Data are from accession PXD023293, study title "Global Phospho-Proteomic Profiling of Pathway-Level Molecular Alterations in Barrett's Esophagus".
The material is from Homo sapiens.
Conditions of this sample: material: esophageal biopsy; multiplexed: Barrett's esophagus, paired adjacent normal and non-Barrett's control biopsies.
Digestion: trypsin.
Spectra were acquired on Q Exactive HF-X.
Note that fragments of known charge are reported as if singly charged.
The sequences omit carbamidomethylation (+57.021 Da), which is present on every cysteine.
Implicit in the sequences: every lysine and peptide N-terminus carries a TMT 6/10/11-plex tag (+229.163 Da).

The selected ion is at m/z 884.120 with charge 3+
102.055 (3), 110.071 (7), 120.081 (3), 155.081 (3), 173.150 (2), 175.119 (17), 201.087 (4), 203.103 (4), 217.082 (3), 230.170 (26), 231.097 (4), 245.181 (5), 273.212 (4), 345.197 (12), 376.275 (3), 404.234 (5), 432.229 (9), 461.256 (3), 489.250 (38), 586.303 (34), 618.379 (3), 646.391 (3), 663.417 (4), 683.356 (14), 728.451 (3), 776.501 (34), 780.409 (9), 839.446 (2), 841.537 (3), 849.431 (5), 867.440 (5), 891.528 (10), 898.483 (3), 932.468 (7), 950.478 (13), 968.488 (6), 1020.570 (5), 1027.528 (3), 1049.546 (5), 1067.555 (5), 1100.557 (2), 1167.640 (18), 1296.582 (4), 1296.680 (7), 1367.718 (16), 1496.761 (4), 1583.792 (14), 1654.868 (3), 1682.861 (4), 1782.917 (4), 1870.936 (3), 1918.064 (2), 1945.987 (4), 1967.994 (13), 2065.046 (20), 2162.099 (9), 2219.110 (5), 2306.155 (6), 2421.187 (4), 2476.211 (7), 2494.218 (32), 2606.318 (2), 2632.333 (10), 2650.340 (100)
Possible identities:
  DSGPPPSTVSEAEFEDIMKR	0.99
Fragment assignments: 102.055: imm. E | 120.081: imm. F | 155.081: internal GP | 175.119: y1 | 201.087: internal EA | 217.082: internal SE | 230.170: tag ion | 345.197: b1 | 404.234: a2 | 432.229: b2 | 461.256: a3 | 489.250: b3 | 586.303: b4 | 646.391: y3-NH3 | 663.417: y3 | 683.356: b5 | 776.501: y4 | 780.409: b6 | 839.446: a7 | 849.431: b7-H2O | 867.440: b7 | 891.528: y5 | 950.478: b8-H2O | 968.488: b8 | 1020.570: y6 | 1049.546: b9-H2O | 1067.555: b9 | 1167.640: y7 | 1296.680: y8 | 1367.718: y9 | 1496.761: y10 | 1583.792: y11 | 1682.861: y12 | 1870.936: y14 | 1967.994: y15 | 2065.046: y16 | 2162.099: y17 | 2219.110: y18 | 2306.155: y19 | 2476.211: b19 | 2650.340: p